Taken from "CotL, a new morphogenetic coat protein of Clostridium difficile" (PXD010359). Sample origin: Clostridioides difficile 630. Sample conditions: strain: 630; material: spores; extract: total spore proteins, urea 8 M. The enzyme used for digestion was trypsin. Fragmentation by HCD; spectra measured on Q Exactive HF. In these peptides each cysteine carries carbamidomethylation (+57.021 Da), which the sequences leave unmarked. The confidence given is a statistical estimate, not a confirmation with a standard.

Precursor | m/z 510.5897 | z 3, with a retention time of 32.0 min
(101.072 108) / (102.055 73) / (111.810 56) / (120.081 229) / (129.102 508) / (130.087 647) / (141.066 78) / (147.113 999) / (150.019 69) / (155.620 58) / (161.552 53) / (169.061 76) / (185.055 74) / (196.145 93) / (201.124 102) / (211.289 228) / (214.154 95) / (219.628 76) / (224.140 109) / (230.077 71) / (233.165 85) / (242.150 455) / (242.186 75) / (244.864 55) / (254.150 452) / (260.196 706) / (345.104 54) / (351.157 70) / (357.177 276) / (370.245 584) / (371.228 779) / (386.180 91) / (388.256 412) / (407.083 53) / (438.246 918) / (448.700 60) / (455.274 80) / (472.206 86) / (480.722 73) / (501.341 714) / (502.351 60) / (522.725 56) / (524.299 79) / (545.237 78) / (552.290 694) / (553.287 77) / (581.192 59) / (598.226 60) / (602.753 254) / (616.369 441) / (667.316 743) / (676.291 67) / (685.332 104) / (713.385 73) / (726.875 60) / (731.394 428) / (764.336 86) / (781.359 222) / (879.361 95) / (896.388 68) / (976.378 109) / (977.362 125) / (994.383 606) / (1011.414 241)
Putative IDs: {"EGIRNDNDDIQIK": "99%"}
Theoretical neutral mass: 1528.7481 Da | Precursor error: -0.6 ppm | Matched intensity: 74% | Source protein: Spore coat protein (sipL, Q181G7) | Position in protein: 329-341 | Neutral mass: 1528.747 Da
Peak assignments:
y1: 147.11
b4-H2O: 438.25
y3-NH3: 371.23
b6-H2O: 667.32
y4: 501.34
y2: 260.20
b5-H2O: 552.29
y1-NH3: 130.09
y3-H2O: 370.25
y1-H2O: 129.10
int. IQ: 242.15
y5: 616.37
y6: 731.39
y3: 388.26
int. DIQ: 357.18
b9-H2O: 1011.41
b7-H2O: 781.36
immonium Q: 101.07
b6: 685.33
int. IQ-CO: 214.15
int. RND: 386.18
int. DDIQ: 472.21
b2-H2O: 169.06
b4-H2O++: 219.63
y2-H2O: 242.19
a1: 102.06
y6-H2O: 713.39
int. ND: 230.08
b8-H2O: 896.39
b8-H2O++: 448.70
int. DND: 345.10